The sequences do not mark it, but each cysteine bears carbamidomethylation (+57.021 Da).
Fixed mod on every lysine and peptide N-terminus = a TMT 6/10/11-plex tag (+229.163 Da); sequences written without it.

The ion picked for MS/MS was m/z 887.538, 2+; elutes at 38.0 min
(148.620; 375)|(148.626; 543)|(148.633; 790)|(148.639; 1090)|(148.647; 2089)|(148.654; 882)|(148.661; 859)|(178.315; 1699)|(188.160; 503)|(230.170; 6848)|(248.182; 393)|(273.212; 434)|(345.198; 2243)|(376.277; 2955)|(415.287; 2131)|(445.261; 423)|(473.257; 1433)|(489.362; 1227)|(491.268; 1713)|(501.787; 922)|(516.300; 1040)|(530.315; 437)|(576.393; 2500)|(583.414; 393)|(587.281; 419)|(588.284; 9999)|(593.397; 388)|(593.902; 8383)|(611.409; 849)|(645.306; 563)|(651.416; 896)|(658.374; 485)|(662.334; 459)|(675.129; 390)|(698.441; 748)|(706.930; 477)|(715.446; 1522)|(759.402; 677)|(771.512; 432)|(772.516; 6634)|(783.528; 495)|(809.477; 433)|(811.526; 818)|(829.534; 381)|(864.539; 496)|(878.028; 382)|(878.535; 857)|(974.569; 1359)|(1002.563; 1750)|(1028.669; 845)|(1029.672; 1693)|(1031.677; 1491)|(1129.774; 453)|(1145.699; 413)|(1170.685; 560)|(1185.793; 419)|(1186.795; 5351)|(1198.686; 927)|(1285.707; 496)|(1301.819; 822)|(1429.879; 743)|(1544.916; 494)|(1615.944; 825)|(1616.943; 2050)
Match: DQN(deam)GKPVSLK, high
PTMs: deamidation on N3
Formula: C70[13C]12H139N16[15N]3O23
Calculated mass: 1773.0605 Da
Matched intensity: 69%
Bonds covered: 8 of 9
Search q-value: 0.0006
Precursor neutral mass: 1773.061 Da
Peak labels:
whole tag 230.170
b1 345.198
y1 376.277
int GK 415.287
a2 445.261
b2 473.257
y2 489.362
b5++ 501.787
int N(deam)GK 530.315
y3 576.393
b3 588.284
y7++ 593.902
int GKPV 611.409
b4 645.306
y8++ 651.416
int QN(deam)GK 658.374
y9-NH3++ 706.930
y9++ 715.446
y5 772.516
precursor-H2O++ 878.535
a5 974.569
b5 1002.563
y6 1129.774
a7 1170.685
y7 1186.795
b7 1198.686
y8 1301.819
y9 1429.879

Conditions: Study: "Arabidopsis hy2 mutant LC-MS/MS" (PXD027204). Species of origin: Arabidopsis thaliana. The peptides come from proteins digested with trypsin. Spectra were acquired by HCD fragmentation; the instrument was Orbitrap Fusion Lumos.